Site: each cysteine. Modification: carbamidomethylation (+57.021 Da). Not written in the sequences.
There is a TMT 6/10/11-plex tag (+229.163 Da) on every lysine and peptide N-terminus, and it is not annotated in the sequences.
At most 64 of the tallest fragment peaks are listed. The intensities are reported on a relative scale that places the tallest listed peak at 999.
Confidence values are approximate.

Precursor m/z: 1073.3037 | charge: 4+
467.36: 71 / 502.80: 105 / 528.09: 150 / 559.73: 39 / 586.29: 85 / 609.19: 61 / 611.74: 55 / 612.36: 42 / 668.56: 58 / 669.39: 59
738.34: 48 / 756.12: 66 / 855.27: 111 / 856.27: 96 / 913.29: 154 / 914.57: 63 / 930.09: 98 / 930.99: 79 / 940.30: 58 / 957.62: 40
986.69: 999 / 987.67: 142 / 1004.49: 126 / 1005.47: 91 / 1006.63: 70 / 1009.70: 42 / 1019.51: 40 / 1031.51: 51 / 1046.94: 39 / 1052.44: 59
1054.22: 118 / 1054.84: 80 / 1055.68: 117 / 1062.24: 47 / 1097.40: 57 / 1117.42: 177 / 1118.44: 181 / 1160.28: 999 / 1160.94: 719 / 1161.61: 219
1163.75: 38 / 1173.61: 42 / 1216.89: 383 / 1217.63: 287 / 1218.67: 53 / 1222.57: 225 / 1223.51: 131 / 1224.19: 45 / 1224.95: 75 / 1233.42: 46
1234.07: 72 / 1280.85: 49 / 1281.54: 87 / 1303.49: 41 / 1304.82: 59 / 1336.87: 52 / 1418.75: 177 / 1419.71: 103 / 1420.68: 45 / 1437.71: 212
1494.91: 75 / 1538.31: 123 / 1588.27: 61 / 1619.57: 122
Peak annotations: 586.29 -> y3+ +PLK | 957.62 -> y6+ +QEN | 528.09 -> y7++ +P | 1222.57 -> y9+ +PA | 1336.87 -> y10+ +N | 913.29 -> y14++ | 1019.51 -> y16++ +NV | 1160.28 -> y19++ +PSP | 1216.89 -> y20++ +L | 1280.85 -> y21++ +Q | 1004.49 -> b8+ | 502.80 -> b8++ | 1117.42 -> b9+ +I | 1303.49 -> b11+ +VS | 1418.75 -> b12+ +D | 930.09 -> b16++ | 986.69 -> b17++ +L | 1281.54 -> b23-H2O++ | 1005.47 -> b8+ iso1 | 1223.51 -> y9+ iso1 | 1419.71 -> b12+ iso1
Sequence: DEGSSDLAIVSDPSQQLPSPNVNNFLNPAPQENPLK, probability 90%
Modifications: only the fixed ones; Chemical formula: C181[13C]8H299N47[15N]2O64; Monoisotopic mass: 4289.1858 Da; Explained intensity: 51%; Backbone bonds with an ion: 14 of 35; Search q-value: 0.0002; Taxon: Mus musculus; Observed mass: 4289.186 Da; Residues whose order the peaks leave open: D1-A8, V10-S11, P13-Q15, P18-P20, N21-V22, N23-L26, P28-A29, Q31-N33, P34-K36

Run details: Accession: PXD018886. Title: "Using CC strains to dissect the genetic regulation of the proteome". Species sampled: Mus musculus. Conditions of this sample: material: liver; strain: Collaborative Cross inbred strains (mixed); mixed: 10 Collaborative Cross mice of both sexes plus pooled reference channel. Enzyme: trypsin. Fragment spectra were generated by CID and measured on Orbitrap Fusion Lumos. Low-resolution MS/MS; allow 0.5 m/z on fragment masses.